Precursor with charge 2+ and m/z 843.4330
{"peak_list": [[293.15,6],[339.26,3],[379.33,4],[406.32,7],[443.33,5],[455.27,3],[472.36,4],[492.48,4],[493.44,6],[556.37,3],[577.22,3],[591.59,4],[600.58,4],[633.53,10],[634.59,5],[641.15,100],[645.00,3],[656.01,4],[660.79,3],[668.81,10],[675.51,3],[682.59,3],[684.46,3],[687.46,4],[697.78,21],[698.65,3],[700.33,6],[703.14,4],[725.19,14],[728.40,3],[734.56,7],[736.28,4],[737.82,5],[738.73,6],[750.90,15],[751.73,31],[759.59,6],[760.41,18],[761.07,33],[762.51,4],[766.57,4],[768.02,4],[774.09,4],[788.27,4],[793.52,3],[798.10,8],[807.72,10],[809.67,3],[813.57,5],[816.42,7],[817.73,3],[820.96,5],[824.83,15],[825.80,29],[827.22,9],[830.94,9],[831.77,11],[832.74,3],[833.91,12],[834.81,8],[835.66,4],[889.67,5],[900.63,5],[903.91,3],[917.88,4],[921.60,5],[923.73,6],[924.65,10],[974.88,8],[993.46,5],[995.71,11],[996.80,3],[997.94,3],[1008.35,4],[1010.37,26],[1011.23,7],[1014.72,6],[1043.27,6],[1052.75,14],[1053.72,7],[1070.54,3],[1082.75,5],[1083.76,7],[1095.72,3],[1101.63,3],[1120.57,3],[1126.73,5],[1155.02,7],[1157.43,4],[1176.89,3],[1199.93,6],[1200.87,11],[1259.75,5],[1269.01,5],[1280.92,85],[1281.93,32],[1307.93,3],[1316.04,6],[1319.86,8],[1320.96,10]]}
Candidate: EYIPTSADAFVLGFR
Certainty: confident
Calculated mass: 1684.8461 Da
Species: Selaginella moellendorffii
Order not shown by the fragments: E1-Y2, P4-T5, G13-R15
Fragment assignments: 379.33 (y3+) | 492.48 (y4+) | 591.59 (y5+) | 738.73 (y6+) | 809.67 (y7+) | 924.65 (y8+) | 995.71 (y9+) | 1082.75 (y10+) | 1280.92 (y12+) | 641.15 (y12++) | 697.78 (y13++) | 293.15 (b2+) | 406.32 (b3+) | 762.51 (b7+) | 1095.72 (b10+) | 1307.93 (b12+) | 996.80 (y9+ iso1) | 1281.93 (y12+ iso1)

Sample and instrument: The biological material was derived from Selaginella moellendorffii. The sample: run type: fraction series; material: green tissue; extract: native protein extract, size exclusion chromatography; fraction: SEC fraction 03. Protease for the digest: trypsin. The instrument in this experiment was Orbitrap Fusion Lumos. Expect fragment mass errors of up to 0.5 m/z.